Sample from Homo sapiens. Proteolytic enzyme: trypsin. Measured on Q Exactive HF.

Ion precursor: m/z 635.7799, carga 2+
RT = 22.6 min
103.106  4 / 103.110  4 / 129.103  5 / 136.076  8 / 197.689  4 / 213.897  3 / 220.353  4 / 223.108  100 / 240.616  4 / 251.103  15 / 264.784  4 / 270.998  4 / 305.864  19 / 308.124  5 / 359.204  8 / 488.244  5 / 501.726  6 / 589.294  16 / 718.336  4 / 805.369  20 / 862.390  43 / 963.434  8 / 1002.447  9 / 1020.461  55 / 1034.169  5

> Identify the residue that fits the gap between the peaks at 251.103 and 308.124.
Here the gap is 57.021, a match for glycine (G) with its residue mass of 57.021.

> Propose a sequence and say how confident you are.
1. SYGTGSETESPR	99%

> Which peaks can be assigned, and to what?
223.108 -> a2; 1020.461 -> y10; 862.390 -> y8; 805.369 -> y7; 589.294 -> y5; 251.103 -> b2; 1002.447 -> y10-H2O; 136.076 -> immonium Y; 963.434 -> y9; 359.204 -> y3; 501.726 -> y10-H2O++; 488.244 -> y4; 308.124 -> b3; 718.336 -> y6

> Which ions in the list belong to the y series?
y3, y4, y5, y6, y7, y8, y9 and y10.

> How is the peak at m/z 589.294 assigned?
m/z 589.294, ion y5, the last 5 residues (TESPR), charge 1+.

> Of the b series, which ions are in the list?
b2 and b3.